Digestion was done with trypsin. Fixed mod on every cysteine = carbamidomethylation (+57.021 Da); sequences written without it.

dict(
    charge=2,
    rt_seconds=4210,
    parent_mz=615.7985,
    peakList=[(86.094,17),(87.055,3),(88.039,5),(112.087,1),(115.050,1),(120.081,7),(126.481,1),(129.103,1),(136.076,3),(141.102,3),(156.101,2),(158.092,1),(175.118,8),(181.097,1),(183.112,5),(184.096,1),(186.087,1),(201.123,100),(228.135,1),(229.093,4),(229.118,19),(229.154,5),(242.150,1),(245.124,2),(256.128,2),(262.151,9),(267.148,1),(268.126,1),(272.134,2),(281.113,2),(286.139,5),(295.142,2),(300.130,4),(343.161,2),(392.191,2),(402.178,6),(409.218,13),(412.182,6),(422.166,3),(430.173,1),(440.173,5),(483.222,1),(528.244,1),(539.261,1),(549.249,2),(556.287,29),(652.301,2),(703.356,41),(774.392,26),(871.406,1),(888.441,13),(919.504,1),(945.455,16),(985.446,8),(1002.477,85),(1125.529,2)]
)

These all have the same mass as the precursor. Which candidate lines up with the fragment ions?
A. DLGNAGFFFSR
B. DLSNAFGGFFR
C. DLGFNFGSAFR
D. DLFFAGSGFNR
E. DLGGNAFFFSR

Option E: DLGGNAFFFSR.

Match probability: 99%
Ions assigned: 86.09 [imm(L/I)]; 87.06 [imm(N)]; 88.04 [a1]; 112.09 [imm(R-17)]; 115.05 [internal GG]; 120.08 [imm(F)]; 158.09 [y1-17]; 175.12 [y1]; 186.09 [internal NA]; 201.12 [a2]; 228.14 [internal LGG]; 229.09 [internal GGN]; 229.12 [b2]; 245.12 [y2-17]; 262.15 [y2]; 267.15 [internal FF-28]; 268.13 [b3-18]; 286.14 [b3]; 295.14 [internal FF]; 300.13 [internal GGNA]; 343.16 [b4]; 392.19 [y3-17]; 409.22 [y3]; 440.17 [b5-17]; 528.24 [b6]; 539.26 [y4-17]; 556.29 [y4]; 703.36 [y5]; 774.39 [y6]; 871.41 [y7-17]; 888.44 [y7]; 945.46 [y8]; 985.45 [y9-17]; 1002.48 [y9]